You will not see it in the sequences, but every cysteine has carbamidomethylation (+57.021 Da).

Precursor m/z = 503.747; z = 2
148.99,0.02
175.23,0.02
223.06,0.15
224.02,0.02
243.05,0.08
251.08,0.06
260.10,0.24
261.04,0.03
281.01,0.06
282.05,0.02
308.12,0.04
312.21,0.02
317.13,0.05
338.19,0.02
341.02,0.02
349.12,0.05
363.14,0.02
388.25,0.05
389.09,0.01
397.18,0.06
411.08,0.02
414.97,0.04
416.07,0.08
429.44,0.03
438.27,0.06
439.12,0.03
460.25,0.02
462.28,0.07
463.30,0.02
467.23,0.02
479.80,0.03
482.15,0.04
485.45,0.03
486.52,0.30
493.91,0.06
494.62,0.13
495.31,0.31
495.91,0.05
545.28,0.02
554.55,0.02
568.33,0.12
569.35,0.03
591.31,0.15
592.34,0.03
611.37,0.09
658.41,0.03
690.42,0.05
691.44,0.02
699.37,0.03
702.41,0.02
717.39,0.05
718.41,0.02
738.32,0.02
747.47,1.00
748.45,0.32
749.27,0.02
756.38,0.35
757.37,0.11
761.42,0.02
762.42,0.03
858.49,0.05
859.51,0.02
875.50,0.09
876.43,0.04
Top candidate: MQGVEISDK, probability 0.99
Mods: none | Elemental formula: C41H71N11O16S | Calculated monoisotopic mass: 1005.4801 Da | Share of listed intensity explained: 53% | Bonds covered: 6 of 8 | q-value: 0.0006
Fragment assignments: y(7) 747.47 | y(7)+i 748.45 | b(2) 260.10 | y(5) 591.31 | prec-H2O^2 494.62 | y(8) 875.50 | b(2)-NH3 243.05 | b(4) 416.07 | y(4) 462.28 | y(8)^2 438.27 | a(7) 717.39 | y(6) 690.42 | y(3) 349.12 | y(8)-NH3 858.49 | a(4) 388.25 | b(3) 317.13 | y(8)+i 876.43 | y(5)+i 592.34 | b(6) 658.41 | y(8)-NH3+i 859.51 | y(4)+i 463.30 | b(5) 545.28 | y(6)+i 691.44

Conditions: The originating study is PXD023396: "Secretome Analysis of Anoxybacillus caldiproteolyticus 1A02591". The sample derives from Thermaerobacillus caldiproteolyticus. Sample conditions: strain: 1A02591; material: culture supernatant (secretome); medium: casein medium (0.3% casein, 0.2% yeast extract, artificial seawater, pH 7.5); time: 12 h growth at 55°C; extract: TCA/acetone precipitated proteins, trypsin digest; genome: JAEILW000000000. The peptides come from proteins digested with trypsin. Fragmentation was carried out by CID, with LTQ Orbitrap Elite as the instrument. Fragment masses are of low resolution, good to about 0.5 m/z.